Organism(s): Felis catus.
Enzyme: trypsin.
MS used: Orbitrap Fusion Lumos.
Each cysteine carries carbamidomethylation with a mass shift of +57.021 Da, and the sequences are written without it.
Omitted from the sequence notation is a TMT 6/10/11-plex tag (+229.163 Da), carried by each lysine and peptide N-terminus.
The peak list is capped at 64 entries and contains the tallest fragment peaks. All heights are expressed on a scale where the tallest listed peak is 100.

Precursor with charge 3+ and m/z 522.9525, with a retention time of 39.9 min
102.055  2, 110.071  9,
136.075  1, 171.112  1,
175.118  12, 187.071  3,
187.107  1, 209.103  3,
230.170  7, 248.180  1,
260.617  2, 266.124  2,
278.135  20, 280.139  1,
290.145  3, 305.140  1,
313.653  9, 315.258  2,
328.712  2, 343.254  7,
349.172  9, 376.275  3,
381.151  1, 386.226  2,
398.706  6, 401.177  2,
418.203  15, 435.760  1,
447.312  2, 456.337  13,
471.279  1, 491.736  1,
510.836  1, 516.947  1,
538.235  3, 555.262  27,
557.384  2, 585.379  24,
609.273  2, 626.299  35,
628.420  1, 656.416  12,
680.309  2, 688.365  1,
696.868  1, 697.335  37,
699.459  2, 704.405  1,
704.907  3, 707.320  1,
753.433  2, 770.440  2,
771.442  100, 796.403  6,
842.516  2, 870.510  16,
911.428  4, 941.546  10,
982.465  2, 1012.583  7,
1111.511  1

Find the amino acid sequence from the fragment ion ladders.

The precursor m/z of 522.9525 at charge 3+ translates to a neutral mass of 1565.836 Da.

y series read C-terminus first; origin at water plus a proton (19.018):
y1 175.118: +156.100 = R
y2 290.145: +115.027 = D
y3 418.203: +128.058 = Q
y4 555.262: +137.059 = H
y5 626.299: +71.037 = A
y6 697.335: +71.036 = A
y7 796.403: +99.068 = V
y8 911.428: +115.025 = D
y9 982.465: +71.037 = A
y10 1111.511: +129.046 = E
MH+ minus the last y ion: 455.33 = maybe L/I + L/I, after taking off the terminal +229.16

b series, read from the N-terminus, beginning at a proton (1.007):
b1 343.254: +342.247 = L/I with the terminal +229.16
b2 456.337: +113.083 = L/I
b3 585.379: +129.042 = E
b4 656.416: +71.037 = A
b5 771.442: +115.026 = D
b6 870.510: +99.068 = V
b7 941.546: +71.036 = A
b8 1012.583: +71.037 = A

We match the spectrum to LLEADVAAHQDR, calculated mass 1565.836 Da. The ladders do not distinguish L from I.

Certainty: very strong, 99%
Peak assignments: 771.442: b5+, 697.335: y6+, 626.299: y5+, 555.262: y4+, 585.379: b3+, 278.135: y4++, 870.510: b6+, 418.203: y3+, 456.337: b2+, 175.118: y1+, 656.416: b4+, 941.546: b7+, 313.653: y5++, 349.172: y6++, 110.071: imm. H, 1012.583: b8+, 230.170: intact tag, 343.254: b1+, 398.706: y7++, 796.403: y7+, 911.428: y8+, 290.145: y2+, 187.071: int. AD, 538.235: y4-NH3+, 209.103: int. AH, 842.516: a6+, 315.258: a1+, 982.465: y9+, 609.273: y5-NH3+, 680.309: y6-NH3+, 401.177: y3-NH3+, 557.384: a3+, 266.124: int. HQ, 753.433: b5-H2O+, 102.055: imm. E, 696.868: b11++, 1111.511: y10+, 305.140: y5-NH3++, 516.947: parent-H2O+++, 280.139: int. AAH, 171.112: int. VA, 381.151: int. HQD, 628.420: a4+, 491.736: y9++